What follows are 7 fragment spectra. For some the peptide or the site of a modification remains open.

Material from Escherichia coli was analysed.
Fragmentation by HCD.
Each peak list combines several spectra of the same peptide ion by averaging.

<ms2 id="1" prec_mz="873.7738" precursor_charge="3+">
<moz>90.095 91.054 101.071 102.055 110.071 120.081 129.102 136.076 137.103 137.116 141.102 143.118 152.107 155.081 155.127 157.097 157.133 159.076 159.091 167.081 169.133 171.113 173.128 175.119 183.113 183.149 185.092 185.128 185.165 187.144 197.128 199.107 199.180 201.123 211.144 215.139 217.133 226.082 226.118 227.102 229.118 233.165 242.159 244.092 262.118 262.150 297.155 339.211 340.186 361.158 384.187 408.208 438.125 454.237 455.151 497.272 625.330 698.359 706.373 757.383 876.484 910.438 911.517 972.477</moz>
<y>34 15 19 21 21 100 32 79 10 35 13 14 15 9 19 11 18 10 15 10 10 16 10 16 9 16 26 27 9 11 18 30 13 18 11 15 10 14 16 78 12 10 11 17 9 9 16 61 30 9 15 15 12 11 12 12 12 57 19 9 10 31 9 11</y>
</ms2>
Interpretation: SPAGAIQFEAVDAPEIIPDPFDPSK[Label:13C(6)15N(2)] (90%)
Stretches of unproven order: S1-P2, A3-A5, F8-A10, V11-I17, P18-D19, P20-F21
Peak identities:
101.071 imm. Q
102.055 imm. E
120.081 imm. F
137.116 y1-H2O
155.127 y1
157.097 a2
167.081 b2-H2O
185.092 b2
226.118 internal PAG
242.159 y2
297.155 internal PAGA
339.211 y3
340.186 internal PEI
384.187 b5
454.237 y4
497.272 b6
625.330 b7
698.359 y6
910.438 y8
972.477 b10

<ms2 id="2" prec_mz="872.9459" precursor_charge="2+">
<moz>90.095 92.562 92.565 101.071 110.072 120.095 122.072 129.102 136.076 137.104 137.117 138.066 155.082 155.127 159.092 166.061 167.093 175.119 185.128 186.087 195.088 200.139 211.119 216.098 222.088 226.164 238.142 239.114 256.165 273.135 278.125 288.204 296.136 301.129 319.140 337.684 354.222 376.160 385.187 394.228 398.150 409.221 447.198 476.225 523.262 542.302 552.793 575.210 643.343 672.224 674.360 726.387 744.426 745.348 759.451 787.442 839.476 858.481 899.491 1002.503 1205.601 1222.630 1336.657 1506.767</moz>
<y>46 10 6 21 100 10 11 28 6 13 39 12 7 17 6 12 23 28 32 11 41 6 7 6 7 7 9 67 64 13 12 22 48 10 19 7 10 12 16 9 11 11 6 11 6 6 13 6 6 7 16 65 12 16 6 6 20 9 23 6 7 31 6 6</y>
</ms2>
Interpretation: THGLNPNNLNK[Label:13C(6)15N(2)]YDAR[Label:13C(6)15N(4)] (90%)
Stretches of unproven order: T1-H2, P6-D13
Peak identities:
110.072 imm. H
136.076 imm. Y
185.128 y1
211.119 a2
239.114 b2
256.165 y2
278.125 b3-H2O
296.136 b3
409.221 b4
523.262 b5
1205.601 y10-NH3
1222.630 y10
1506.767 y13

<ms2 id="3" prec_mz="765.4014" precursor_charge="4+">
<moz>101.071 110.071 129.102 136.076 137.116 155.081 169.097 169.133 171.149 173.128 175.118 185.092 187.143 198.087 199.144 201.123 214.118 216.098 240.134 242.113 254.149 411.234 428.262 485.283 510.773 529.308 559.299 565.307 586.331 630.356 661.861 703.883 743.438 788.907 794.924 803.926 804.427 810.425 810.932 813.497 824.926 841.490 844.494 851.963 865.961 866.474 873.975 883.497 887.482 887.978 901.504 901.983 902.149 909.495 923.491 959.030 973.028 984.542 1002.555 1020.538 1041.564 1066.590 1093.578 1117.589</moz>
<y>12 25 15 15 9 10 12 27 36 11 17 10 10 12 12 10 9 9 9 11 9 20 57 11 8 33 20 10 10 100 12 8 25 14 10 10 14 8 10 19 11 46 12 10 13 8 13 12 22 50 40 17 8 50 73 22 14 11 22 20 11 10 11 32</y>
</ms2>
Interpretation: VVPNDREITM[Dioxidation]R[Dioxidation]ELTPAAVTGTLTTPVGR (90%)
Stretches of unproven order: P3-I8, T9-V18, P25-G27
Peak identities:
169.097 internal PA
171.149 a2
173.128 internal VT-CO
175.118 y1
199.144 b2
201.123 internal VT
240.134 internal PAA
254.149 internal PVG
411.234 y4-NH3
428.262 y4
529.308 y5
630.356 y6
743.438 y7
844.494 y8
883.497 y9-H2O
901.504 y9
923.491 b8
984.542 y10-H2O
1002.555 y10

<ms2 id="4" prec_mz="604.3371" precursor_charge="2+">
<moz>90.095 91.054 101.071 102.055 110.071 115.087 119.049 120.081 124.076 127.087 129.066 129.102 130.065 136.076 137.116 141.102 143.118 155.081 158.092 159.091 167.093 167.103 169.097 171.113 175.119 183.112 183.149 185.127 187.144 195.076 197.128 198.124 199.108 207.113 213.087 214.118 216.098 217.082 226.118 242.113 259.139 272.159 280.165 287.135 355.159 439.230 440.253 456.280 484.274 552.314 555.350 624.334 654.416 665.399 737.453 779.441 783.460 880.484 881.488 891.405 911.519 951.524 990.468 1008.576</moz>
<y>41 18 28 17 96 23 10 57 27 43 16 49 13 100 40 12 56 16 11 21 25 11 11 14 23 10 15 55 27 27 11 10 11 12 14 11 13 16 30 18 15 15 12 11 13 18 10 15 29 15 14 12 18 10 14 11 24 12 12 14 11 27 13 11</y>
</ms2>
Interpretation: GAAPQEVVSAIR[Label:13C(6)15N(4)] (90%)
Stretches of unproven order: G1-A2, S9-I11
Peak identities:
101.071 a2
102.055 imm. E
129.066 b2
185.127 y1
456.280 y4
555.350 y5
654.416 y6
783.460 y7
911.519 y8
1008.576 y9

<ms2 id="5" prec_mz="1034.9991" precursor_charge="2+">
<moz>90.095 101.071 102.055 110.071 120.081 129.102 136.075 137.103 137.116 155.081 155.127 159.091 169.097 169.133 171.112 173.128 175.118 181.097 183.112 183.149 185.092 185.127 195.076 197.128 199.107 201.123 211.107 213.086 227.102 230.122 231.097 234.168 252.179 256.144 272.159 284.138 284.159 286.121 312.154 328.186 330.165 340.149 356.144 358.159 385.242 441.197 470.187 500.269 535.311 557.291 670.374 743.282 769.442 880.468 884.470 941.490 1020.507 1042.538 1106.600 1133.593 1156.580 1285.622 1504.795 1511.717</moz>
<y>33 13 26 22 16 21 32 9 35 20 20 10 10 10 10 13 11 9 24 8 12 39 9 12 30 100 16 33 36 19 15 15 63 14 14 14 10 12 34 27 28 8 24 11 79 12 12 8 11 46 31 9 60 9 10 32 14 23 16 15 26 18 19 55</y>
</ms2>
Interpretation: VEVETPEENTGDVIGDLSR[Label:13C(6)15N(4)] (99%)
Stretches of unproven order: V1-V3, E4-T5, P6-E7
Peak identities:
102.055 imm. E
171.112 internal IG
181.097 internal TP-H2O
185.127 y1
199.107 internal TP
201.123 a2
211.107 b2-H2O
213.086 internal ET-H2O
227.102 internal PE
231.097 internal ET
272.159 y2
312.154 internal VET-H2O
328.186 b3
330.165 internal VET
340.149 internal EVE-H2O
356.144 internal PEE
358.159 internal EVE
385.242 y3
470.187 internal PEEN
500.269 y4
557.291 y5
670.374 y6
769.442 y7
884.470 y8
941.490 y9
1042.538 y10
1156.580 y11
1285.622 y12
1511.717 y14

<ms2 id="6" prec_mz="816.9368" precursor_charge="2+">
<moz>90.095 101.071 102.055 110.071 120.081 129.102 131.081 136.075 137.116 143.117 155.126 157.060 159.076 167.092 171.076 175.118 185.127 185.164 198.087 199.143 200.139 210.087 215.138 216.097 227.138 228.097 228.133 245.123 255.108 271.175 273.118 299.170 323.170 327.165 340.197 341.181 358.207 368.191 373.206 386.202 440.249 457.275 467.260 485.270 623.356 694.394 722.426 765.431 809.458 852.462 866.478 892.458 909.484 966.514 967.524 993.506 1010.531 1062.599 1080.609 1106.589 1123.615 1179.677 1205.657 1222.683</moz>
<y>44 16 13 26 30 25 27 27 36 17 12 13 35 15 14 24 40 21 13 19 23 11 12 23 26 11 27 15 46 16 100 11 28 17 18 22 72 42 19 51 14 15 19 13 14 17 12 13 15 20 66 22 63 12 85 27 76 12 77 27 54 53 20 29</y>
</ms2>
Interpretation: SAGGIVLTGSAAAK[Carbamyl]STR[Carbamyl] (90%)
Stretches of unproven order: S1-A2, L7-R17
Peak identities:
131.081 a2
159.076 b2
198.087 b3-H2O
216.097 b3
228.133 internal GGI
245.123 a4
255.108 b4-H2O
273.118 b4
299.170 internal AGGI
358.207 a5
368.191 b5-H2O
386.202 b5
457.275 a6
467.260 b6-H2O
485.270 b6
967.524 b12-H2O

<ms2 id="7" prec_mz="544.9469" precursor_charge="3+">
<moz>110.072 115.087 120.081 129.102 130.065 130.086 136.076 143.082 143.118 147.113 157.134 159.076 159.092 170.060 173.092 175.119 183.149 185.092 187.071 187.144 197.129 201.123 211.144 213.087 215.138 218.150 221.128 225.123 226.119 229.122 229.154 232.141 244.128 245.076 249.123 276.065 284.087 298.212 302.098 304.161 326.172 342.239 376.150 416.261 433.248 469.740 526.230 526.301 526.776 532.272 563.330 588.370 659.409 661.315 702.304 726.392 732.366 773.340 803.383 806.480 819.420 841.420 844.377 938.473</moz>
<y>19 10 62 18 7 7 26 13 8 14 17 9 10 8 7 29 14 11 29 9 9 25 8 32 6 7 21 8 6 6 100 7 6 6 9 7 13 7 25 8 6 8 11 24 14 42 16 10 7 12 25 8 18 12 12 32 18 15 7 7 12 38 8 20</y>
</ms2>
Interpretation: LALCD[Carbamidomethyl]IAS[Carbamidomethyl]GEISQAK (50%) or LALCDIAS[Carbamidomethyl]GE[Carbamidomethyl]ISQAK (25%) or [Carbamidomethyl]-LALCDIAS[Carbamidomethyl]GEISQAK (15%)
Positional isomers that this scan does not fully resolve.
Peak identities, assuming the first:
129.102 y1-H2O
130.086 y1-NH3
147.113 y1
157.134 a2
201.123 y2-NH3
218.150 y2
298.212 b3